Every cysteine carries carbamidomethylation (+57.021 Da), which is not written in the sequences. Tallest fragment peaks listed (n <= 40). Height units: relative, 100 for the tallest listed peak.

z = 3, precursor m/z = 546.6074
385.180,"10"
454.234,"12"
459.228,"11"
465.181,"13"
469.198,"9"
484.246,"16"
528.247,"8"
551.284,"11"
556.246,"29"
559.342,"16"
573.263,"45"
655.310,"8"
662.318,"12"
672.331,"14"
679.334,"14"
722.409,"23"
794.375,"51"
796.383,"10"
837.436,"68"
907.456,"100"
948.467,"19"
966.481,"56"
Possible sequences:
#1 DKSQNVEDYEGIIK: 0.90
Monoisotopic mass: 1636.7944 Da
Precursor error: +3.6 ppm
Matched intensity: 45%
Cleavages seen: 5 of 13
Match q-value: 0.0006
Observed mass: 1636.800 Da
Order taken from the database: D1-N5, E10-K14
Fragment annotation: [(559.342, "y5"), (573.263, "b5"), (655.310, "b6-NH3"), (672.331, "b6"), (722.409, "y6"), (837.436, "y7"), (948.467, "y8-H2O"), (966.481, "y8")]

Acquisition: The sample was obtained from Arabidopsis thaliana. The peptides come from proteins digested with trypsin. The instrument was Q Exactive.